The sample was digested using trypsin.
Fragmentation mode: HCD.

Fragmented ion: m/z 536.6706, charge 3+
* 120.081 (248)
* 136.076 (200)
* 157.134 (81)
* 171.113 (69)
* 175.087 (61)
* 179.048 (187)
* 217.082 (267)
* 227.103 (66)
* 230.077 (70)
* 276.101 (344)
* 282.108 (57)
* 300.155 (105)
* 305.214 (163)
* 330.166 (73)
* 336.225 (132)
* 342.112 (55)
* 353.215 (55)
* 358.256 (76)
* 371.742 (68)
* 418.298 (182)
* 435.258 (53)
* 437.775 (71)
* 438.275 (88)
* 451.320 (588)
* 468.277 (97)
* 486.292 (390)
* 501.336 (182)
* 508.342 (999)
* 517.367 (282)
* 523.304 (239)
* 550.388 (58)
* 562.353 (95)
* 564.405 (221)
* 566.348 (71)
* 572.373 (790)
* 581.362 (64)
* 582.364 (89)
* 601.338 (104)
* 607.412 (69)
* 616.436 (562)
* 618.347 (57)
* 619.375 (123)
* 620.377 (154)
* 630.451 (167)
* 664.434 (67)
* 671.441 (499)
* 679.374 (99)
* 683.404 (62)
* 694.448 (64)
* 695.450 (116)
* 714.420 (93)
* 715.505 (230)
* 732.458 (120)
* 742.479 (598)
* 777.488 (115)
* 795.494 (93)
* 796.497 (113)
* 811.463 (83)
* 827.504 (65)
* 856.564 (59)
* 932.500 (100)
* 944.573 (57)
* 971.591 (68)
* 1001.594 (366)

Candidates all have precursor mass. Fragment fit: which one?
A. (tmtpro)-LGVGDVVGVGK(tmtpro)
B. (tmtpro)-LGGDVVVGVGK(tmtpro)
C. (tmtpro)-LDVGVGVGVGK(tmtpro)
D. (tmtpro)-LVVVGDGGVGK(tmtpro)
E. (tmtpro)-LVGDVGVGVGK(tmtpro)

Option D.

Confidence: firm, 99%
Annotation:
- internal GDG, 230.077
- cleaved tag, 305.214
- b1, 418.298
- y1, 451.320
- y2, 508.342
- b2, 517.367
- y3, 607.412
- b3, 616.436
- y4, 664.434
- b4, 715.505
- b7, 944.573
- b8, 1001.594